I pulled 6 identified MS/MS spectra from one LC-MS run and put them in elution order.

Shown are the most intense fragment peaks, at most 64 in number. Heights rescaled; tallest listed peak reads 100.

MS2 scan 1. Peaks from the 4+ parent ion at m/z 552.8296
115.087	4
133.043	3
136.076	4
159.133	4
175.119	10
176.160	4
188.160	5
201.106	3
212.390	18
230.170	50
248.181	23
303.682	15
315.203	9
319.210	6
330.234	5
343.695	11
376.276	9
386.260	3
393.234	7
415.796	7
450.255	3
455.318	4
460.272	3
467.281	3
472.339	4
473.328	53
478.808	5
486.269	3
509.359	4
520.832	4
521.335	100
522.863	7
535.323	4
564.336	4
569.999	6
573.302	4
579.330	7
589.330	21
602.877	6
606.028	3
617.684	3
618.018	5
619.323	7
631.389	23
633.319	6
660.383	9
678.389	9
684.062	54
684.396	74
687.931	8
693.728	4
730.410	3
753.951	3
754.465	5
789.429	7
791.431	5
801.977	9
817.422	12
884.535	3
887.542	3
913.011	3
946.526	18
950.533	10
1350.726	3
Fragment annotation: 376.28 y1 +K(tmt), 473.33 y2 +P, 415.80 y3 2+ +K(tmt), 472.34 y4 2+ +I, 522.86 y5 2+ +T, 602.88 y6 2+ +C(cam), 631.39 y7 2+ +G, 687.93 y8 2+ +L, 801.98 y10 2+ +PM, 606.03 y12 3+ +GR, 393.23 b1 +(tmt)-Y, 450.26 b2 +G, 303.68 b3 2+ +R, 633.32 b9 2+, 579.33 b11 3+ +IK(tmt), 455.32 y2-H2O, 589.33 b3-NH3, 343.70 b4-NH3 2+, 817.42 b5-NH3, 133.04 immonium C(cam), 136.08 immonium Y, 230.17 cleaved tag
Sequences that fit:
1. (tmt)-YGRPMLGC(cam)TIK(tmt)PK(tmt) (confident, 99%)
Mass error: +0.1 ppm | Backbone bonds with an ion: 11 of 12 | Protein's organism: Synechococcus elongatus | Order not fixed by the main ion series: P4-M5

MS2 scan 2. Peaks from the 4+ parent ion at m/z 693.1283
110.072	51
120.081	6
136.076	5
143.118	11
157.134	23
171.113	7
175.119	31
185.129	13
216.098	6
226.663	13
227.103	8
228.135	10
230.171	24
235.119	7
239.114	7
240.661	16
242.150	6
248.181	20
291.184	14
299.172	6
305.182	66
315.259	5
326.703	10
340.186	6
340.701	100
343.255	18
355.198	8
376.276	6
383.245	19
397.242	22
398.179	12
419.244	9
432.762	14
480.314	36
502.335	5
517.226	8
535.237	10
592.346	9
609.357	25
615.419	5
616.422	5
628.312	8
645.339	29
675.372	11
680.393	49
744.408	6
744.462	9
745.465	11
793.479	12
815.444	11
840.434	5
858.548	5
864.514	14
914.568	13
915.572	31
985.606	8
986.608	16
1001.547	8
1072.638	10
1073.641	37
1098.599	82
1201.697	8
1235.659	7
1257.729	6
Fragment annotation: 175.12 y1 +R, 419.24 y3 +LM, 645.34 y5 +PE, 744.41 y6 +V, 815.44 y7 +A, 1001.55 y9 +SV, 1098.60 y10 +P, 1235.66 y11 +H, 343.26 b1 +(tmt)-L, 480.31 b2 +H, 240.66 b2 2+, 609.36 b3 +E, 305.18 b3 2+, 680.39 b4 +A, 340.70 b4 2+, 793.48 b5 +I, 397.24 b5 2+, 864.51 b6 +A, 432.76 b6 2+, 628.31 y5-NH3, 1073.64 b8-H2O, 315.26 a1, 143.12 int(AV-CO), 157.13 int(AI-CO), 171.11 int(AV), 185.13 int(AI), 227.10 int(PE), 228.14 int(VQ), 235.12 int(HP), 239.11 int(TH), 242.15 int(QL), 299.17 int(AVQ), 340.19 int(PEL), 355.20 int(PSVA), 110.07 immonium H, 230.17 cleaved tag
Sequences that fit:
1. (tmt)-LHEAIAVQLNDTHPSVAVPELMR (confident, 99%)
Mass error: -0.2 ppm | Backbone bonds with an ion: 14 of 22 | Order not fixed by the main ion series: V7-T12, S15-V16, P19-E20, L21-M22

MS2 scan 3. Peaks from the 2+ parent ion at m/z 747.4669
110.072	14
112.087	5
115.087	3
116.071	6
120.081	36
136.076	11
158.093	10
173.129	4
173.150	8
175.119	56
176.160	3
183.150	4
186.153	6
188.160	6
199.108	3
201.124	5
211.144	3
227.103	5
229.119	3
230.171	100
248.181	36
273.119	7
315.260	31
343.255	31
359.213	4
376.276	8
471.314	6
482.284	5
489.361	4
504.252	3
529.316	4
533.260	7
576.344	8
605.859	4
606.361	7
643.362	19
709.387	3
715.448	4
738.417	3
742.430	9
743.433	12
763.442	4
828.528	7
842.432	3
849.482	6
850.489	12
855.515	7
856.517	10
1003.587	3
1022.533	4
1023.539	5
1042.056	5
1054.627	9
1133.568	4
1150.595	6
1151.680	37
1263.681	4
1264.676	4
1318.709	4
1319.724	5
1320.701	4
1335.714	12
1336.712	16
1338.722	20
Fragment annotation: 175.12 y1 +R, 715.45 y7, 828.53 y8 +L, 1054.63 y10 +PE, 1151.68 y11 +P, 576.34 y11 2+, 343.26 b1 +(tmt)-L, 158.09 y1-NH3, 315.26 a1, 112.09 immonium R-NH3, 230.17 cleaved tag
Sequences that fit:
1. (tmt)-LPPELTIVGVAR (fairly confident, 90%)
Mass error: +0.8 ppm | Backbone bonds with an ion: 5 of 11 | Protein's organism: Synechococcus elongatus | Order not fixed by the main ion series: P3-E4, T6-A11
Further peaks fit a co-eluting peptide: (tmt)-LQGDVLFSLDR, charge 2, m/z 746.42; its peaks: 471.31 b2, 643.36 b4, 742.43 b5, 849.48 y7, 855.52 b6

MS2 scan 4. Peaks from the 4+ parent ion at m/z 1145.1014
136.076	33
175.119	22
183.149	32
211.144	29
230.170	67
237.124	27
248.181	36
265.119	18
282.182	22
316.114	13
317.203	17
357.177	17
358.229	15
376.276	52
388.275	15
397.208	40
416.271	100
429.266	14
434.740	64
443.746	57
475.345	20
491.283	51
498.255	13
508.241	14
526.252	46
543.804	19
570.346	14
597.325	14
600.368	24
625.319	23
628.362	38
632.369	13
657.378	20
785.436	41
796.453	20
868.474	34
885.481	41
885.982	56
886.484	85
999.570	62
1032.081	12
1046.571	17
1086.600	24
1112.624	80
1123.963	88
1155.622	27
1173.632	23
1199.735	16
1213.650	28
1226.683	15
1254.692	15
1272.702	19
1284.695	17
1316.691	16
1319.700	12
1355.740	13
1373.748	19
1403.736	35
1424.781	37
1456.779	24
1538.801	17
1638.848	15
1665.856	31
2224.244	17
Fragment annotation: 376.28 y1 +K(tmt), 475.35 y2 +V, 632.37 y9 2+, 1456.78 y25 2+, 317.20 b1 +(tmt)-S, 416.27 b2 +V, 570.35 b4 +PG, 657.38 b5 +S, 785.44 b6 +Q, 886.48 b7 +T, 999.57 b8 +I, 1086.60 b9 +S, 1173.63 b10 +S, 1272.70 b11 +V, 1373.75 b12 +T, 1665.86 b14 +YE, 1199.74 y9-CH4SO, 600.37 y9-CH4SO 2+, 2224.24 y19-CH4SO, 1424.78 y25-CH4SO 2+, 868.47 b7-H2O, 1155.62 b10-H2O, 1254.69 b11-H2O, 1355.74 b12-H2O, 388.28 a2, 282.18 int(PLA), 316.11 int(ADE), 397.21 int(PLAD), 526.25 int(PLADE), 625.32 int(PLADEV), 136.08 immonium Y, 230.17 cleaved tag
Sequences that fit:
1. (tmt)-SVPGSQTISSVTYEPLADEVPEGATILLDDGRVEM(ox)TVVK(tmt) (fairly confident, 90%)
Mass error: -2.4 ppm | Backbone bonds with an ion: 15 of 38 | Protein's organism: Synechococcus elongatus | Order not fixed by the main ion series: P3-G4, Y13-E14, P15-D30, G31-V37

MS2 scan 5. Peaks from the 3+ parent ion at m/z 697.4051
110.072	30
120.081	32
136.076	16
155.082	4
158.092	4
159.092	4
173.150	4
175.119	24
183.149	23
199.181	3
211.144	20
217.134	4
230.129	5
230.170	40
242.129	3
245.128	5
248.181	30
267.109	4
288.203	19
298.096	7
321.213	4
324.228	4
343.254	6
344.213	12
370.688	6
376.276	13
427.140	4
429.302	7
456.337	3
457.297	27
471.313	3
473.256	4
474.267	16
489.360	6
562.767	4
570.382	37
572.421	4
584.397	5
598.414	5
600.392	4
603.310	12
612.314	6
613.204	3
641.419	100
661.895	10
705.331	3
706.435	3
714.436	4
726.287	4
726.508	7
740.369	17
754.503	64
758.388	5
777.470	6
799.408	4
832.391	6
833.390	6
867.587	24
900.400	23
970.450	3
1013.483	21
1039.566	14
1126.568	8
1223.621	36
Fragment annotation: 175.12 y1 +R, 288.20 y2 +L, 474.27 y4 +GE, 603.31 y5 +E, 740.37 y6 +H, 370.69 y6 2+, 900.40 y7 +C(cam), 1013.48 y8 +L, 1126.57 y9 +L, 1223.62 y10 +P, 612.31 y10 2+, 344.21 b1 +(tmt)-N, 457.30 b2 +L, 570.38 b3 +L, 641.42 b4 +A, 754.50 b5 +L, 867.59 b6 +L, 158.09 y1-NH3, 429.30 a2, 726.51 a5, 183.15 int(LP-CO), 211.14 int(LP), 267.11 int(HE), 298.10 int(C(cam)H), 324.23 int(LLP), 427.14 int(C(cam)HE), 110.07 immonium H, 230.17 cleaved tag
Sequences that fit:
1. (tmt)-NLLALLPLLC(cam)HEGELR (confident, 99%)
Mass error: +0.7 ppm | Backbone bonds with an ion: 14 of 15 | Protein's organism: Synechococcus elongatus | Order not fixed by the main ion series: G13-E14

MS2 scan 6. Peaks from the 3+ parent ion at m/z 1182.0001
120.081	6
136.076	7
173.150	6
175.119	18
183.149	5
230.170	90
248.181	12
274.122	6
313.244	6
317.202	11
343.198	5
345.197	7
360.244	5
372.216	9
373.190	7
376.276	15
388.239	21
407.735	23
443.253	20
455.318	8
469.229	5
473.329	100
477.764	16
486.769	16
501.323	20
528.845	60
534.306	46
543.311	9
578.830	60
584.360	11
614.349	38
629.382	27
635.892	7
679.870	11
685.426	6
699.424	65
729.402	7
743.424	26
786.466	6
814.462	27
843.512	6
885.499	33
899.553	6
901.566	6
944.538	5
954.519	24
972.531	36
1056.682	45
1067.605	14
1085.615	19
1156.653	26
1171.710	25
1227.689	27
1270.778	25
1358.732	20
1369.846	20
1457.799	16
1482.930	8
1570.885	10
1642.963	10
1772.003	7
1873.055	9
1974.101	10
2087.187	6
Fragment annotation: 376.28 y1 +K(tmt), 473.33 y2 +P, 699.42 y4 +PE, 1056.68 y5 +K(tmt), 528.85 y5 2+, 1171.71 y6 +D, 1270.78 y7 +V, 635.89 y7 2+, 1369.85 y8 +V, 685.43 y8 2+, 1482.93 y9 +I, 1642.96 y10 +C(cam), 1772.00 y11 +E, 1873.06 y12 +T, 1974.10 y13 +T, 2087.19 y14 +L, 317.20 b1 +(tmt)-S, 388.24 b2 +A, 501.32 b3 +L, 629.38 b4 +Q, 743.42 b5 +N, 814.46 b6 +A, 885.50 b7 +A, 972.53 b8 +S, 1085.62 b9 +I, 1156.65 b10 +A, 1227.69 b11 +A, 1358.73 b12 +M, 1457.80 b13 +V, 1570.89 b14 +L, 455.32 y2-H2O, 584.36 y3-H2O, 954.52 b8-H2O, 1067.61 b9-H2O, 360.24 a2, 786.47 a6, 944.54 a8, 274.12 int(C(cam)I), 343.20 int(AASI), 373.19 int(C(cam)IV), 230.17 cleaved tag
Sequences that fit:
1. (tmt)-SALQNAASIAAMVLTTEC(cam)IVVDK(tmt)PEPK(tmt) (confident, 99%)
Mass error: +3.5 ppm | Backbone bonds with an ion: 25 of 26 | Protein's organism: Synechococcus elongatus | Order not fixed by the main ion series: P24-E25

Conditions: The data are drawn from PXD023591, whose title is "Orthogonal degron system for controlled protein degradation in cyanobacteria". Derived from Synechococcus elongatus PCC 7942 = FACHB-805. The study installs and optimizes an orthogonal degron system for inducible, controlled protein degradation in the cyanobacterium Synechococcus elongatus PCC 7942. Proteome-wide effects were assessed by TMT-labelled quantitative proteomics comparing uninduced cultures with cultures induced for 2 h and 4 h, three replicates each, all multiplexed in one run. Recorded for this sample: strain: PCC 7942; method: TMT labelling, nanoLC-MS/MS Q Exactive HF-X, HCD DDA; mixed conditions: uninduced, 2 h induced, 4 h induced degron system (3 replicates each). Protein cleavage by trypsin.